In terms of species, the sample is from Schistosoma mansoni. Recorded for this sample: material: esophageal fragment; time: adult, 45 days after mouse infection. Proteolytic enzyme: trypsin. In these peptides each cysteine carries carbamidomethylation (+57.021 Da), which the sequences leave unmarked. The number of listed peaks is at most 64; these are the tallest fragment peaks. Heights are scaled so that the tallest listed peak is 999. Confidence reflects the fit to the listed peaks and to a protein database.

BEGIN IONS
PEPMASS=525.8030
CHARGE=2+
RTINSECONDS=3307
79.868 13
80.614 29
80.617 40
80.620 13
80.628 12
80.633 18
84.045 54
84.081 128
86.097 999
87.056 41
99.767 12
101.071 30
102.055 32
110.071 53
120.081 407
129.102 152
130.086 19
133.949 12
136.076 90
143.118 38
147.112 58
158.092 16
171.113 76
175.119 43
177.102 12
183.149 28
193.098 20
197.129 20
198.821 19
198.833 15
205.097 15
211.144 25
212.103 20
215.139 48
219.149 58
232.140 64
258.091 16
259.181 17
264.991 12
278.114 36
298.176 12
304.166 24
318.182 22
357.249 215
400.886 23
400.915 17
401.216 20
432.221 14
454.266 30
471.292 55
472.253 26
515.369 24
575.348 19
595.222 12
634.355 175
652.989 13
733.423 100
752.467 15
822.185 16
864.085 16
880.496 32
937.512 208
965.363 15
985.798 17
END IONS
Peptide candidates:
- IGFVYNPLK - 99%
PTMs: none
Chemical formula: C52H79N11O12
Precursor error: +0.5 ppm
From protein: Putative udp-glucose glycoprotein:glucosyltransferase (A0A3Q0KM82)
Position in protein: 883-891
Species: Schistosoma mansoni
Neutral mass: 1049.591 Da
Residues the ladder does not order: P7-L8
What each peak is: 84.08 -> immonium K-17, 86.10 -> immonium L/I, 87.06 -> immonium N, 120.08 -> immonium F, 129.10 -> y1-18, 130.09 -> y1-17, 136.08 -> immonium Y, 143.12 -> a2, 147.11 -> y1, 171.11 -> b2, 177.10 -> GF-28 internal, 183.15 -> PL-28 internal, 205.10 -> GF internal, 211.14 -> PL internal, 212.10 -> NP internal, 278.11 -> YN internal, 304.17 -> GFV internal, 318.18 -> b3, 357.25 -> y3, 454.27 -> y4-17, 471.29 -> y4, 634.36 -> y5, 733.42 -> y6, 880.50 -> y7, 937.51 -> y8